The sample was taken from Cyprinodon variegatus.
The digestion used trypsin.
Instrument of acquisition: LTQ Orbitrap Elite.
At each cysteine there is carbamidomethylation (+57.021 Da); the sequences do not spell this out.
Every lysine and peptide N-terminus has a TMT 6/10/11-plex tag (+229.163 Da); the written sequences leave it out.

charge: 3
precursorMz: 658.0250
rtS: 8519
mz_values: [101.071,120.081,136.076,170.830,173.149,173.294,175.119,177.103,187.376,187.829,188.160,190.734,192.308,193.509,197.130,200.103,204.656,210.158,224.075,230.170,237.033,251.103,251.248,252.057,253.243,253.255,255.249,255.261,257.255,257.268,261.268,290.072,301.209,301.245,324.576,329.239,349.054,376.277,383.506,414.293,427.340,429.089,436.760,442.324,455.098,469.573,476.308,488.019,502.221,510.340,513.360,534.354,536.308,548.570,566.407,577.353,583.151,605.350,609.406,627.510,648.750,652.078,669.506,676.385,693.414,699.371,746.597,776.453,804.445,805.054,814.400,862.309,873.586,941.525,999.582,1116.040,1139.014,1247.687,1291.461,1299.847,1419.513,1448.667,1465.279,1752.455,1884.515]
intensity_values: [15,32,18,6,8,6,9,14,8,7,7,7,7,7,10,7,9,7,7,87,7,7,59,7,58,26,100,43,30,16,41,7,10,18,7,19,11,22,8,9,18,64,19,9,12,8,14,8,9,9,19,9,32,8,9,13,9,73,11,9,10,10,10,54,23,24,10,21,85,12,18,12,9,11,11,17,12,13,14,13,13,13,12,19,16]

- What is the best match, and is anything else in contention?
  {"VFEAQLAGIDYCK": "99%"}

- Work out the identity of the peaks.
  101.071 [imm(Q)]; 120.081 [imm(F)]; 136.076 [imm(Y)]; 230.170 [whole tag]; 301.245 [a1]; 329.239 [b1]; 376.277 [y1]; 476.308 [b2]; 536.308 [y2]; 577.353 [a3]; 605.350 [b3]; 676.385 [b4]; 699.371 [y3]; 776.453 [a5]; 804.445 [b5]; 814.400 [y4]